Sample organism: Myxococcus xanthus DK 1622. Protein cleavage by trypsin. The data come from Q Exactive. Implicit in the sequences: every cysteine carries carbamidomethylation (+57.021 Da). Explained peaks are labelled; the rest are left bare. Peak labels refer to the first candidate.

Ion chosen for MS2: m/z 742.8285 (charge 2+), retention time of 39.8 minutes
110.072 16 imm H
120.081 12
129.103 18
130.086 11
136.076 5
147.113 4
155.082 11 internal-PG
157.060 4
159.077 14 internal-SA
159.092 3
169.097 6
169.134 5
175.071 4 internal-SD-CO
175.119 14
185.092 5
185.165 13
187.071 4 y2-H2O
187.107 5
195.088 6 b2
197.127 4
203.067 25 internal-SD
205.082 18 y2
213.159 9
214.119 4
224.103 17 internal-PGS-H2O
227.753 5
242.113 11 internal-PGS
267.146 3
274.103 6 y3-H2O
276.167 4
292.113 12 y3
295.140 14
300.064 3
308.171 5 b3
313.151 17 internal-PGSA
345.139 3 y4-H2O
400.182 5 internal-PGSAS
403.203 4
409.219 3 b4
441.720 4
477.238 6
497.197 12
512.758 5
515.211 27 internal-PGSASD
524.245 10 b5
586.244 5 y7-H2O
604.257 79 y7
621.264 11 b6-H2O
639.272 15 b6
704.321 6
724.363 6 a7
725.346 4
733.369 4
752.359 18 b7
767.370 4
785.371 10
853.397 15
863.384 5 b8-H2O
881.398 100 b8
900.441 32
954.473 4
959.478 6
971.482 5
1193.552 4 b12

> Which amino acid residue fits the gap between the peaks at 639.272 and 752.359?
Here the gap is 113.087, a match for leucine or isoleucine (L/I) with its residue mass of 113.084.

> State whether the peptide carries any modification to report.
No, there is none to report.

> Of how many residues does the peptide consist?
Peptide length = 15 residues.

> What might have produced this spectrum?
HGLTDDLEPGSASDA (prob. 0.99)

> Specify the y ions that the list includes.
y2, y3 and y7.